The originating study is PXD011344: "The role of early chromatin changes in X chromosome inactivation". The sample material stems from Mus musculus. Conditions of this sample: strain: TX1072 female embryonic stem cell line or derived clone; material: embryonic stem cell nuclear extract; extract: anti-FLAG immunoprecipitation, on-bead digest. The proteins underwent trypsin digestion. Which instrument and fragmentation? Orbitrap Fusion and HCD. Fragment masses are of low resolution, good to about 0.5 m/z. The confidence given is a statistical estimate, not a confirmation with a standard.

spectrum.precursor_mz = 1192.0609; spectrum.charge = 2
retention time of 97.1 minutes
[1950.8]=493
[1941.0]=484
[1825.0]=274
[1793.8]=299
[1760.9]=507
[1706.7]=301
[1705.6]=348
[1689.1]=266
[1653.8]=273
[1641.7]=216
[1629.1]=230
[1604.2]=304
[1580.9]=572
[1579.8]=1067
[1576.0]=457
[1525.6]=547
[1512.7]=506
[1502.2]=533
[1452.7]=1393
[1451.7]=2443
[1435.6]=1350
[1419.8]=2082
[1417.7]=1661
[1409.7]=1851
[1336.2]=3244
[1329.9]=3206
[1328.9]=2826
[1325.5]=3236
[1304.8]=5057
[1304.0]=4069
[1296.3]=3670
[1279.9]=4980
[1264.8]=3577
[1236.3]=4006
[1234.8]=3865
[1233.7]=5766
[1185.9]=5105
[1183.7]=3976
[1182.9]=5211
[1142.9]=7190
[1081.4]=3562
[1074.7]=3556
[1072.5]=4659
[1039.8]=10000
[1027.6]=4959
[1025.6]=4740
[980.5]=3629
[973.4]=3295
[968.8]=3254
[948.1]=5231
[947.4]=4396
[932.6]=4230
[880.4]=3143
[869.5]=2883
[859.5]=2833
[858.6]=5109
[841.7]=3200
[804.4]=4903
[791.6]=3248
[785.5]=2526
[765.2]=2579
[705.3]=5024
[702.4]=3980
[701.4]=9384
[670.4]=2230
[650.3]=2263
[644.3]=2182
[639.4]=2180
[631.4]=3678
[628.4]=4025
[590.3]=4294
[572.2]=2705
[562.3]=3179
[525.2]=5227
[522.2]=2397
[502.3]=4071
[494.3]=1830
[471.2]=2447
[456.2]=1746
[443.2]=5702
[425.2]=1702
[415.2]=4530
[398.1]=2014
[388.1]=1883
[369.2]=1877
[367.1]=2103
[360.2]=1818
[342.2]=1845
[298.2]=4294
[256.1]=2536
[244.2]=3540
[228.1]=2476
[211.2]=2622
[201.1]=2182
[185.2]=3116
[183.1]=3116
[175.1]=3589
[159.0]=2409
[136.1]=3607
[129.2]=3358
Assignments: 175.1 y1 +R, 360.2 y3 +AN, 502.3 y5 +AA, 631.4 y6 +E, 858.6 y8 +LN, 973.4 y9 +D, 1233.7 y11 +LF, 1451.7 y13 +SM, 1579.8 y14 +Q, 1793.8 y16 +DV, 1941.0 y17 +F, 1039.8 y18++ +H, 443.2 b4, 590.3 b5 +F, 705.3 b6 +D, 804.4 b7 +V, 932.6 b8 +Q, 1525.6 b13, 342.2 y3-H2O, 425.2 b4-H2O, 572.2 b5-H2O, 415.2 a4, 562.3 a5, 1182.9 precursor-H2O++, 859.5 y8 13C, 1234.8 y11 13C, 1452.7 y13 13C, 1580.9 y14 13C
Assignment: SFAHFDVQSMLFDLNEAAANR (confidence 99%)
PTMs: none
Formula: C105H155N29O33S
Precursor mass error: +0.4 ppm
Explained intensity: 32%
Bond coverage: 13 of 20
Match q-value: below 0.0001
Precursor neutral mass: 2382.107 Da
Order not fixed by the main ion series: S1-A3, S9-M10, L11-F12, L14-N15, A19-N20